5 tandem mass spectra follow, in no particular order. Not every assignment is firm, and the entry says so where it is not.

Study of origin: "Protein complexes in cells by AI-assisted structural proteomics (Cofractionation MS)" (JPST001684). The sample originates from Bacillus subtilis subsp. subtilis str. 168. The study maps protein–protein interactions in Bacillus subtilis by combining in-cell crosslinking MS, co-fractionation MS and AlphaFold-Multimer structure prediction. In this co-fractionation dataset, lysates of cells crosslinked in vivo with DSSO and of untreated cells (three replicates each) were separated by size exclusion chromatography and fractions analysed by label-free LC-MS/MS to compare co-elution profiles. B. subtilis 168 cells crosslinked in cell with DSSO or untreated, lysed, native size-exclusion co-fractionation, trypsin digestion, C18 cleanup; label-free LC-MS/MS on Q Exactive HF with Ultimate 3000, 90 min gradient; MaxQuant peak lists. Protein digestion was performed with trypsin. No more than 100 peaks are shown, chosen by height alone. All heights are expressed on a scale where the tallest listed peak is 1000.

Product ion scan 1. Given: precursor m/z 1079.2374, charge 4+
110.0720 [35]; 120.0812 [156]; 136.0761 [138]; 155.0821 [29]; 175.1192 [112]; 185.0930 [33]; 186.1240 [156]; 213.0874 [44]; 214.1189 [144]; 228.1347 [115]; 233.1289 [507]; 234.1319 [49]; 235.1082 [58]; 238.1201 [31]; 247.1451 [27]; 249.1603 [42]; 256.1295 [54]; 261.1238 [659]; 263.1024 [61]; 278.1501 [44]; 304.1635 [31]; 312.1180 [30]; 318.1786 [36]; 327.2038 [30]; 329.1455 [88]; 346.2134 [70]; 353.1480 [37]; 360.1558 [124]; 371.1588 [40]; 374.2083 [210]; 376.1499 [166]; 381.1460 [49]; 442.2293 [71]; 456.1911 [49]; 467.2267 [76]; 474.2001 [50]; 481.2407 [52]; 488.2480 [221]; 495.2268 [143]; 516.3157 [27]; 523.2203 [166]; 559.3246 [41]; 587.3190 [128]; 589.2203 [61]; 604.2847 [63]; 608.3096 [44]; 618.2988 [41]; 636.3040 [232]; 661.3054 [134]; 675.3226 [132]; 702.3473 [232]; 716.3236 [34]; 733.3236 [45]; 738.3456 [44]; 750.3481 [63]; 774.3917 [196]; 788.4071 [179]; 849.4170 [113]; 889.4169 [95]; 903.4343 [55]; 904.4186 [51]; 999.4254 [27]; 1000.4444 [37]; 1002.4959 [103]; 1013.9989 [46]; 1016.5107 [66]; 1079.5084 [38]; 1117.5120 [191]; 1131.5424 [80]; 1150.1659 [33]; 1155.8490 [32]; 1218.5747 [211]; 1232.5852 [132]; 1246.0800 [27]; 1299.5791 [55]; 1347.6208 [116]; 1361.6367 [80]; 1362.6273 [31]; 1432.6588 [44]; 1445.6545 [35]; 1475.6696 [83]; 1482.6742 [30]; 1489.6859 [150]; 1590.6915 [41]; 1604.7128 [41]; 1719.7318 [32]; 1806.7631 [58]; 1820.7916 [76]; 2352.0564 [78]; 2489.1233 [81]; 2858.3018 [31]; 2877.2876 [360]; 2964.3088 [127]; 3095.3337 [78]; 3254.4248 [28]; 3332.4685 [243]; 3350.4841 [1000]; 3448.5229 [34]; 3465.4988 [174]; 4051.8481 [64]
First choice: not identified

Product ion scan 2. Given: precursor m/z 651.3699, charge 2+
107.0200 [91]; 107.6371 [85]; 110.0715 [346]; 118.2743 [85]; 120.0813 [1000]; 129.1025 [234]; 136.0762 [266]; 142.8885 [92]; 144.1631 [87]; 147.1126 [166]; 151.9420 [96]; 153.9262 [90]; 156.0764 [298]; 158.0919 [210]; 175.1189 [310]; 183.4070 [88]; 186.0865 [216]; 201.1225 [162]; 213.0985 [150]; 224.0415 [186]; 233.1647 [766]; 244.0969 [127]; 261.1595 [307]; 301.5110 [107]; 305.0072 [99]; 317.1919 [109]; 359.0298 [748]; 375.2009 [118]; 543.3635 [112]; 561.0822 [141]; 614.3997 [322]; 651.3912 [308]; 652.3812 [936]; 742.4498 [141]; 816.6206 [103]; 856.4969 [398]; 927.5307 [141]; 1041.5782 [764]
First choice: IFNANQALLAAR (99%)
Modifications: none; Chemical formula: C58H96N18O16; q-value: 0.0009
Annotation:
  120.08 imm(F)
  158.09 y1-NH3
  175.12 y1
  186.09 internal NA
  233.16 a2
  261.16 b2
  317.19 y3
  375.20 b3
  543.36 y5
  614.40 y6
  742.45 y7
  856.50 y8
  927.53 y9
  1041.58 y10

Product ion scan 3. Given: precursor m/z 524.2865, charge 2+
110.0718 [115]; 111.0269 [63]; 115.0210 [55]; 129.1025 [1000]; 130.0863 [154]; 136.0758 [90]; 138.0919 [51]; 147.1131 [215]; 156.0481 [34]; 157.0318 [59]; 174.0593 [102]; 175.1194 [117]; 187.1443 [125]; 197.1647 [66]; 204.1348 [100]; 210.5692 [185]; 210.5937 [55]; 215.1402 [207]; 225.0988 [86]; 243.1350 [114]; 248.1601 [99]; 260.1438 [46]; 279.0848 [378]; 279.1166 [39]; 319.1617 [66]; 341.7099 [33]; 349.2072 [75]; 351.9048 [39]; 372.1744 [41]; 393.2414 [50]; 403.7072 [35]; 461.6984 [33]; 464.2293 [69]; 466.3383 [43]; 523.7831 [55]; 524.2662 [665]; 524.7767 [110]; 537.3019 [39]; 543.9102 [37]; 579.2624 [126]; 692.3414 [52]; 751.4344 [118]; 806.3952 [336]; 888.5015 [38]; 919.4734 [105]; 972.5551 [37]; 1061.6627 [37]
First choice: KININ[Deamidated]DTTK (98%)
Modifications: deamidation on N5; Chemical formula: C44H78N12O17; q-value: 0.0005
Annotation:
  129.10 y1-H2O
  130.09 y1-NH3
  147.11 y1
  248.16 y2
  349.21 y3
  464.23 y4
  579.26 y5
  692.34 y6
  806.40 y7
  919.47 y8

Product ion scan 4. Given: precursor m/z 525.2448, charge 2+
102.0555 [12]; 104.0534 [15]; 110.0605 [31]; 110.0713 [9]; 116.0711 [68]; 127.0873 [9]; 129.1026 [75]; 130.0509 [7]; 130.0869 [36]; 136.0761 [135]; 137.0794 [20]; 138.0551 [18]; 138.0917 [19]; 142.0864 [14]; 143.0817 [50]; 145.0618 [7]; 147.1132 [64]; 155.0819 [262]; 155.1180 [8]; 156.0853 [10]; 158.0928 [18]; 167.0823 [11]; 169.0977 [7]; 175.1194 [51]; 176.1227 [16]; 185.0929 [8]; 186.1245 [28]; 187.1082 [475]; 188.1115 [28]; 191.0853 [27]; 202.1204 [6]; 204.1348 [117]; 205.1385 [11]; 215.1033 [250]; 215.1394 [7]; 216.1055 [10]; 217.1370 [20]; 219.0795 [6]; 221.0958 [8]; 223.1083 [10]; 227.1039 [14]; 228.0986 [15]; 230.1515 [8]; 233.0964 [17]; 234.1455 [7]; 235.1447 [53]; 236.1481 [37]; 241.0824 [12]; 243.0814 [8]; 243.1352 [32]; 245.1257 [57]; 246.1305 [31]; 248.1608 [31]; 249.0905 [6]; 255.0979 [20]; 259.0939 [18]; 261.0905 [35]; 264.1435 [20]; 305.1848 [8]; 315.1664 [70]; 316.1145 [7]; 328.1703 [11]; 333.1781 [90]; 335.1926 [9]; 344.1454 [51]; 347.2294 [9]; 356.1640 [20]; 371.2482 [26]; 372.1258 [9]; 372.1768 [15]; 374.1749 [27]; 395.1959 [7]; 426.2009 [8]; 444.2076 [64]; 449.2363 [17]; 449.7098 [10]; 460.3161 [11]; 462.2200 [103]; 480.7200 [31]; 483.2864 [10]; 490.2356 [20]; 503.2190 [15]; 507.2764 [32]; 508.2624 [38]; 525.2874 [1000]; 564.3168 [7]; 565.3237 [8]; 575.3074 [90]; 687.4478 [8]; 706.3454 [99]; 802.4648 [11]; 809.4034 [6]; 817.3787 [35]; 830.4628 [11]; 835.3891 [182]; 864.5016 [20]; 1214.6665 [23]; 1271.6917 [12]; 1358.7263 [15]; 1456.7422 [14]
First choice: AE[Methyl]EMIEEGK (90%)
Modifications: methylation on E2; Chemical formula: C43H72N10O18S; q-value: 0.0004
Annotation:
  102.06 imm(E)
  104.05 imm(M)
  129.10 y1-H2O
  130.09 y1-NH3
  147.11 y1
  186.12 y2-H2O
  187.11 a2
  188.11 a2 M+1
  204.13 y2
  205.14 y2 M+1
  215.10 b2
  215.14 internal IE-CO
  216.11 b2 M+1
  233.10 internal EM-CO
  241.08 internal EE-H2O
  243.08 internal EM-H2O
  243.14 internal IE
  259.09 internal EE
  261.09 internal EM
  315.17 y3-H2O
  316.11 internal EEG
  333.18 y3
  344.15 b3
  356.16 internal EMI-H2O
  372.18 internal IEE
  374.17 internal EMI
  444.21 y4-H2O
  462.22 y4
  480.72 y8-H2O(2+)
  503.22 internal EMIE
  575.31 y5
  706.35 y6
  817.38 y7-H2O
  835.39 y7

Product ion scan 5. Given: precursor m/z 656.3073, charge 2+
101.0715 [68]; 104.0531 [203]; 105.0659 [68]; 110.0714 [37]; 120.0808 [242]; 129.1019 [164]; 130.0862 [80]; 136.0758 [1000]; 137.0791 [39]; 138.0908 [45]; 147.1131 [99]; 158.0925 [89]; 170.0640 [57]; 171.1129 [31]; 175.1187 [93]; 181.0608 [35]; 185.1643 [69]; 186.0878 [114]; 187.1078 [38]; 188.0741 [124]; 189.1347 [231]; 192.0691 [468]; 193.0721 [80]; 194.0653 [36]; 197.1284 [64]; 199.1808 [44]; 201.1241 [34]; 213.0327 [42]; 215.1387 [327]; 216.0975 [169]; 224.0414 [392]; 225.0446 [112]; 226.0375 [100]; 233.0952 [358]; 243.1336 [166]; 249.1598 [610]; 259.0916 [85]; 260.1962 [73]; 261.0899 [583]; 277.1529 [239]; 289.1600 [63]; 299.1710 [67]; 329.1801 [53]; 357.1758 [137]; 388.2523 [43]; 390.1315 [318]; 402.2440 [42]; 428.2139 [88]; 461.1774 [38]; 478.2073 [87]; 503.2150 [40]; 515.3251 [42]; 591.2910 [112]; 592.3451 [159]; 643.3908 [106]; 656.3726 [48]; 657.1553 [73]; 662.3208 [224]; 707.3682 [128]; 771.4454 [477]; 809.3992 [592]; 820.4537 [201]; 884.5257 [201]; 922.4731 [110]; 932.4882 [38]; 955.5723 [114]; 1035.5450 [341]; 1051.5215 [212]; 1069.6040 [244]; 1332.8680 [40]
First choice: MEEIFAIC[+71.0371]D[+14.0157]R (35%)
Annotation:
  104.05 imm(M)
  120.08 imm(F)
  158.09 y1-NH3
  175.12 y1
  233.10 a2
  261.09 b2
  390.13 b3
  461.18 y3-NH3
  478.21 y3
  503.22 b4
  591.29 y4
  809.40 y6
  922.47 y7
  1051.52 y8